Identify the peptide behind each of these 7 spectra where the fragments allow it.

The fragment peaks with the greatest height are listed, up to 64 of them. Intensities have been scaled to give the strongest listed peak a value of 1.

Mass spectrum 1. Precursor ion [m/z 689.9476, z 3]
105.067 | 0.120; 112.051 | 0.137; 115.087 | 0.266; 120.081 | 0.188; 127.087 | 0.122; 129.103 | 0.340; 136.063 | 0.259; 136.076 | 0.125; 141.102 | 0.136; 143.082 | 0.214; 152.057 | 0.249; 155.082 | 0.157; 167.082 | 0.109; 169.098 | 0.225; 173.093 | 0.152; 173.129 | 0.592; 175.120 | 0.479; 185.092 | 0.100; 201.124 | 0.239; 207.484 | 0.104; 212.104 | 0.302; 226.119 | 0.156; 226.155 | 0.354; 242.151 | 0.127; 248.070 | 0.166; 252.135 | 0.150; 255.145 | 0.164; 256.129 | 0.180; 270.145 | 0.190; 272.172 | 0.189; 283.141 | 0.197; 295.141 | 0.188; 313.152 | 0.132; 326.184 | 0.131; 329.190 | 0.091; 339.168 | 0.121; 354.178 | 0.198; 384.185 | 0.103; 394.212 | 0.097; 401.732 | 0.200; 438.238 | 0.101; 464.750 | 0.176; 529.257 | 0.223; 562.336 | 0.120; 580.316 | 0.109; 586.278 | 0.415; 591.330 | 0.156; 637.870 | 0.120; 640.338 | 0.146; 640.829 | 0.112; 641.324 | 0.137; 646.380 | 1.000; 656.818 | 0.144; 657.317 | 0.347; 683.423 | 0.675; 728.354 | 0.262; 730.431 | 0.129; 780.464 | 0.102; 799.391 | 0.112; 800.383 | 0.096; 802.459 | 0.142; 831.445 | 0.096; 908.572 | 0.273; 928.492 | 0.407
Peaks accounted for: nothing assigned
Shortlist: no confident match

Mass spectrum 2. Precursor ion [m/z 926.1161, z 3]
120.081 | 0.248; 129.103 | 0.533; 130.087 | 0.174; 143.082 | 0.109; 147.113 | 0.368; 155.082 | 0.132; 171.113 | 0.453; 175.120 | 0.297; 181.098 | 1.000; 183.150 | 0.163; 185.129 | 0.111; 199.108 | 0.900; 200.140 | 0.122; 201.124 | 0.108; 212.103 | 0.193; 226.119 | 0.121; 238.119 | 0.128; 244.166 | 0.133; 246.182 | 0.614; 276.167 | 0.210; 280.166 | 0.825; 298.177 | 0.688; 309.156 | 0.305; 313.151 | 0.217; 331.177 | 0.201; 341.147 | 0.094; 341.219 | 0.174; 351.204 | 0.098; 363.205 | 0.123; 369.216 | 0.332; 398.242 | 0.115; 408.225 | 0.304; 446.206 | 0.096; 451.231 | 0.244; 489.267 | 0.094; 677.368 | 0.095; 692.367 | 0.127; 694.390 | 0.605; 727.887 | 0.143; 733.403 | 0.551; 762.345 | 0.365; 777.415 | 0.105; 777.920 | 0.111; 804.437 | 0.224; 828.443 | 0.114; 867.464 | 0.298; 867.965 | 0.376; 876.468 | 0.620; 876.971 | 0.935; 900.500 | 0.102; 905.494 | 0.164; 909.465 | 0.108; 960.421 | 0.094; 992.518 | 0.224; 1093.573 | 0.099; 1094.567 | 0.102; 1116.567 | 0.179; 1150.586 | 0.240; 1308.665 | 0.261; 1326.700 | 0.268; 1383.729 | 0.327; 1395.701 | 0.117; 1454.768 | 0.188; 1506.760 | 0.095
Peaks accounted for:
mz,ion
129.103,y1-H2O
130.087,y1-NH3
147.113,y1
155.082,b2-H2O
244.166,y2
298.177,y3-NH3
313.151,b4-H2O
677.368,y7-NH3
694.390,y7
1094.567,y12
Shortlist:
#1 ATSAVS[+79.9663]GTSGNTVAAAIAAANGSAPPANAPK picked at isotope +1 (outside chance, 15%)
#2 ATS[+79.9663]AVSGTSGNTVAAAIAAANGSAPPANAPK picked at isotope +1 (outside chance, 10%)
#3 AT[+79.9663]SAVSGTSGNTVAAAIAAANGSAPPANAPK picked at isotope +1 (outside chance, 10%)
#4 ATSAVSGTS[+79.9663]GNTVAAAIAAANGSAPPANAPK picked at isotope +1 (outside chance, 5%)

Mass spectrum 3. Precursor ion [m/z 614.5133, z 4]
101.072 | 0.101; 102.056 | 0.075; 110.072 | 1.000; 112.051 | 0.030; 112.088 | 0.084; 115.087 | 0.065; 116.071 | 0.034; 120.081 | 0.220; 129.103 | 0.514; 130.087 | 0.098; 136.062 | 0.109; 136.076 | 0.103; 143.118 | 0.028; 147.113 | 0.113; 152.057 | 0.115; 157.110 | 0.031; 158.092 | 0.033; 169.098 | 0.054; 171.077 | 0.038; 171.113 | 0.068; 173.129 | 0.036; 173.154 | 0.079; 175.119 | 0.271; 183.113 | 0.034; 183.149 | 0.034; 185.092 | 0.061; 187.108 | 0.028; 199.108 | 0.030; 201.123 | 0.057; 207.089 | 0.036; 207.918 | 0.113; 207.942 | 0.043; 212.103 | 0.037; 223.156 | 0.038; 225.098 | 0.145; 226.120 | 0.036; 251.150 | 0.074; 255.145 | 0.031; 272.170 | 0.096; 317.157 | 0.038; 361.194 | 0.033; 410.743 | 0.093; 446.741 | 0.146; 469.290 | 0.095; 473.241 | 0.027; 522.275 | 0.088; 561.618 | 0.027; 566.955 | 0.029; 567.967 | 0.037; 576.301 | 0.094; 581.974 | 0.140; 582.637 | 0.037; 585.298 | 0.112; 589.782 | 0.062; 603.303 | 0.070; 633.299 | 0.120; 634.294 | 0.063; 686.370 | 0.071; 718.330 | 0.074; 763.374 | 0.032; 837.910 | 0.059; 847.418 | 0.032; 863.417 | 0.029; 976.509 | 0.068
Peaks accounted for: nothing assigned
Shortlist: unknown

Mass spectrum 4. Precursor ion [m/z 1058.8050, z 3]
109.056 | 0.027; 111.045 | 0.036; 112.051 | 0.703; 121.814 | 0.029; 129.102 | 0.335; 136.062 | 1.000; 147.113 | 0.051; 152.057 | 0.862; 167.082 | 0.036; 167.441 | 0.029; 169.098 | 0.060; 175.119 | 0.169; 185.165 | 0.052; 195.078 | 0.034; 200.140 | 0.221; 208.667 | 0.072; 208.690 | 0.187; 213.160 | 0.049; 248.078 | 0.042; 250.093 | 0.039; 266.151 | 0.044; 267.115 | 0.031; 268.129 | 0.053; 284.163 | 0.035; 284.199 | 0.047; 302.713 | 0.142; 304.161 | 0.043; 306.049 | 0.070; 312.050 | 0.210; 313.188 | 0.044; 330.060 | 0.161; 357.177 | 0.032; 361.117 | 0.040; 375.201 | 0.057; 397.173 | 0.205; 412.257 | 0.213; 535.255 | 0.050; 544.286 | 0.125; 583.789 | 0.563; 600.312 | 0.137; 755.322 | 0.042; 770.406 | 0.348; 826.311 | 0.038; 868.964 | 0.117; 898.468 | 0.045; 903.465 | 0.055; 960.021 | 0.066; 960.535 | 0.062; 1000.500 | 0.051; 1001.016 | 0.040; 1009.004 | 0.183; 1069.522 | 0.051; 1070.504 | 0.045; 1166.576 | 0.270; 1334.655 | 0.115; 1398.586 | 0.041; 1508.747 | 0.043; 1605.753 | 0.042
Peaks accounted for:
mz,ion
129.102,y1-H2O
147.113,y1
200.140,y2-H2O
266.151,internal-PAP
313.188,internal-PSK
357.177,internal-PSTA
361.117,b3
397.173,internal-PPSD
412.257,y4
535.255,y11^2
583.789,y12^2
770.406,y8
1069.522,y11
1166.576,y12
1334.655,y14
Shortlist:
#1 MNDSST[+79.9663]PEPSKTQPSTAPAPPSDPSSSPPAK picked at isotope +1 (outside chance, 15%)
#2 MNDSSTPEPSKTQPS[+79.9663]TAPAPPSDPSSSPPAK picked at isotope +1 (outside chance, 10%)
#3 MNDSSTPEPSKTQPST[+79.9663]APAPPSDPSSSPPAK picked at isotope +1 (outside chance, 10%)
#4 MNDSS[+79.9663]TPEPSKTQPSTAPAPPSDPSSSPPAK picked at isotope +1 (outside chance, 5%)

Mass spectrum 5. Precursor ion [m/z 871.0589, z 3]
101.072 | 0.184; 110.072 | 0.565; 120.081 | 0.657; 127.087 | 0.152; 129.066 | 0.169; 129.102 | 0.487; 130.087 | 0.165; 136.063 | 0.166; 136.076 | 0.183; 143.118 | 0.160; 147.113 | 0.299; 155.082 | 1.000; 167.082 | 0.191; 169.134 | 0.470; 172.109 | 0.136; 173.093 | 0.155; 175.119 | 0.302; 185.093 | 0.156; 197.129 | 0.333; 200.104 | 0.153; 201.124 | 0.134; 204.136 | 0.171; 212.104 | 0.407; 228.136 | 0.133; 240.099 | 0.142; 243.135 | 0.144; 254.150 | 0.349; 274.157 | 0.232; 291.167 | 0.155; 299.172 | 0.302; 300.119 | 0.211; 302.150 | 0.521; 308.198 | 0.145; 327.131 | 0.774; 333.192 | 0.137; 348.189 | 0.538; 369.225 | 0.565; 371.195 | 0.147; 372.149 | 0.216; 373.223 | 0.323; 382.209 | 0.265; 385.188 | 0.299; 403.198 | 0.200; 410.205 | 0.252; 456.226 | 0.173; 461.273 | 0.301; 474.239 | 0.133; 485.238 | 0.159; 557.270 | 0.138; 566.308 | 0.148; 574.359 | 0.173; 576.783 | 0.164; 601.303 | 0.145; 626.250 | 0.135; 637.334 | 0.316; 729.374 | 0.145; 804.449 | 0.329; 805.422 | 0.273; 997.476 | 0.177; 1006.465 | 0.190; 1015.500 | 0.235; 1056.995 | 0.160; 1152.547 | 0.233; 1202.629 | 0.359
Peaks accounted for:
mz,ion
110.072,H immonium
120.081,F immonium
129.102,y1-H2O
130.087,y1-NH3
147.113,y1
169.134,a2
197.129,b2
228.136,internal-GAV
254.150,b3
299.172,internal-GAVA
302.150,internal-PGF
333.192,y2
403.198,y3-NH3
576.783,y10-H3PO4^2
1015.500,y9-H3PO4
1152.547,y10-H3PO4
Shortlist:
#1 VPGFTATSDGAVAADHPDRTS[+79.9663]GSWK picked at isotope +1 (outside chance, 35%)
#2 VPGFTATSDGAVAADHPDRT[+79.9663]SGSWK picked at isotope +1 (outside chance, 30%)
#3 VPGFTATSDGAVAADHPDRTSGS[+79.9663]WK picked at isotope +1 (outside chance, 25%)

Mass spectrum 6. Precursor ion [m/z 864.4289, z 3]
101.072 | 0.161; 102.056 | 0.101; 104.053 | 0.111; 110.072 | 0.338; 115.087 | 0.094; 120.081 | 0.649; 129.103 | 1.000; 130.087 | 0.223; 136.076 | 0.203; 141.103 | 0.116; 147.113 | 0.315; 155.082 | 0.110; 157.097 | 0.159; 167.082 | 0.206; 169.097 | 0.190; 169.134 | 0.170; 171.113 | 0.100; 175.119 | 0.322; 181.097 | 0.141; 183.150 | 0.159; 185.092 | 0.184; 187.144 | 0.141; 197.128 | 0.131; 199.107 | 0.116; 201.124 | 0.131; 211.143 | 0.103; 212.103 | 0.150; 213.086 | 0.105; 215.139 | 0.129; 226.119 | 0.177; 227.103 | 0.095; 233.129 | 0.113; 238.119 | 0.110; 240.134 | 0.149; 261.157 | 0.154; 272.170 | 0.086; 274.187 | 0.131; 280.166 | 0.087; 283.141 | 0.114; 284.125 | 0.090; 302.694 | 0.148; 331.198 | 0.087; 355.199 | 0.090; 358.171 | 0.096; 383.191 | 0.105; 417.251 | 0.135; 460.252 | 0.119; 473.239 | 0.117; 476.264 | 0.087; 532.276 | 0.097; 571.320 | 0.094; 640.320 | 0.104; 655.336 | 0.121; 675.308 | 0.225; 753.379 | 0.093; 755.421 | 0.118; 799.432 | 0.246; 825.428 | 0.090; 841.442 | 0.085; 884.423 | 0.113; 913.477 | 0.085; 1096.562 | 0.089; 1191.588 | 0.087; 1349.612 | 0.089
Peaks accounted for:
mz,ion
101.072,Q immonium
104.053,M immonium
110.072,H immonium
129.103,y1-H2O
130.087,y1-NH3
147.113,y1
417.251,y4
532.276,y5
571.320,b5
655.336,b6-NH3
799.432,y8
913.477,y9
Shortlist:
#1 KLNSQTIGVM[+15.9949]ITAS[+79.9663]HNPAVDNGVK picked at isotope +1 (uncertain, 40%)
#2 KLNSQT[+79.9663]IGVM[+15.9949]ITASHNPAVDNGVK picked at isotope +1 (outside chance, 20%)
#3 KLNSQTIGVM[+15.9949]IT[+79.9663]ASHNPAVDNGVK picked at isotope +1 (outside chance, 20%)

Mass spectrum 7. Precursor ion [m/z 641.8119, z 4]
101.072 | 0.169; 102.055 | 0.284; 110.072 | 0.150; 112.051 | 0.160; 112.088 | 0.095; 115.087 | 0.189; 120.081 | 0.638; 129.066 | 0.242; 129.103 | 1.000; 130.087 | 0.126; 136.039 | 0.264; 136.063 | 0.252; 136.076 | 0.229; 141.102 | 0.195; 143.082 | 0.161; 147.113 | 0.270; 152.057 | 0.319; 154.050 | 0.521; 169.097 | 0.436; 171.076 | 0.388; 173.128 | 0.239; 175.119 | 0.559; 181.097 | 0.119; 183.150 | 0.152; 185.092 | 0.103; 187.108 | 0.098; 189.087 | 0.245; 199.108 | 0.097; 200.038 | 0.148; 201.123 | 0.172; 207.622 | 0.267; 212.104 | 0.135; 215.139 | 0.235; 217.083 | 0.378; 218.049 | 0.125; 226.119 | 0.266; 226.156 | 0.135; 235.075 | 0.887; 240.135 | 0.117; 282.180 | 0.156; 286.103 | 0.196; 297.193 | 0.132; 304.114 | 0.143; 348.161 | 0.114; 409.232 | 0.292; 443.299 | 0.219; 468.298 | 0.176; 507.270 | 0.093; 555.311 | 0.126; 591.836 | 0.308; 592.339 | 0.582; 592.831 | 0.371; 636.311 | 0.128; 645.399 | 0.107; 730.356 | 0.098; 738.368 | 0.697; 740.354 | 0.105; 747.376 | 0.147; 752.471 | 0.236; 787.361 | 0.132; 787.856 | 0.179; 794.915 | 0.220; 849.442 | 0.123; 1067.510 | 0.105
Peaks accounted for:
mz,ion
101.072,Q immonium
102.055,E immonium
129.103,y1-H2O
130.087,y1-NH3
147.113,y1
189.087,a2
217.083,b2
286.103,b3-H2O
304.114,b3
443.299,y4
645.399,y6
740.354,y13^2
Shortlist:
#1 TDSLPTPKDEPS[+79.9663]LEEAQTTPAKK picked at isotope +1 (uncertain, 55%)
#2 TDSLPT[+79.9663]PKDEPSLEEAQTTPAKK picked at isotope +1 (outside chance, 20%)
#3 TDSLPTPKDEPSLEEAQTT[+79.9663]PAKK picked at isotope +1 (outside chance, 5%)

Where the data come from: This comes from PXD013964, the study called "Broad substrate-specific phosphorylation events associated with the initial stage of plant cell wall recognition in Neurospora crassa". The sample was obtained from Neurospora crassa. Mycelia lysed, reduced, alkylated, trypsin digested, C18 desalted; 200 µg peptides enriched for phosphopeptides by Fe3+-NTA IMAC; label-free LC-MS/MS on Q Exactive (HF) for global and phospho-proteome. Proteolysis was carried out with trypsin.